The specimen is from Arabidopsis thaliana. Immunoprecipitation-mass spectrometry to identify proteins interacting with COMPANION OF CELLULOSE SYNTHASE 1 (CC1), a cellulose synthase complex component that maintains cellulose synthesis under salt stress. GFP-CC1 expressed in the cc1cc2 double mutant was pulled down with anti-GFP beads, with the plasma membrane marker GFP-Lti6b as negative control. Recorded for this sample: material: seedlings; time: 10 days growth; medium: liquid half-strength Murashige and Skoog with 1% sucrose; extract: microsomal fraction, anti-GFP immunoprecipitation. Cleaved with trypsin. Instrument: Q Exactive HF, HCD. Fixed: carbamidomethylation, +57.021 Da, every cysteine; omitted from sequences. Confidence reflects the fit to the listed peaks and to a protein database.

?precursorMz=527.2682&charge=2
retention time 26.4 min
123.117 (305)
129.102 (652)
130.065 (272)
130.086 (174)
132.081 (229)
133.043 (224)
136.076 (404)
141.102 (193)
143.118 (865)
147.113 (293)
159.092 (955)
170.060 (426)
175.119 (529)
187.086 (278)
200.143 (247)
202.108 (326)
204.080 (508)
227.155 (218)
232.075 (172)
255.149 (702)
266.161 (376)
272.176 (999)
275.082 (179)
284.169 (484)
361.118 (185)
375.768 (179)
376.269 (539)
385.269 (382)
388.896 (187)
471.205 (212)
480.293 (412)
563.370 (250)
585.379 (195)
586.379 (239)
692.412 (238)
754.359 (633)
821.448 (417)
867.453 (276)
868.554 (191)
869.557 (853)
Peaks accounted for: y1 147.113, y2 284.169, y4 480.293, y6 754.359, y7 867.453, y1-H2O 129.102, y1-NH3 130.086, y2-H2O 266.161, a2 272.176, CNPV internal 471.205, imm C(cam) 133.043, imm W 159.092
Likeliest peptide: WICNPVHK (confidence 0.99)
Modified residues: only the fixed ones; Calculated mass: 1052.5226 Da; Share of listed intensity explained: 37%; Backbone bonds with an ion: 5 of 7; Peptide ends: one end was not made by the enzyme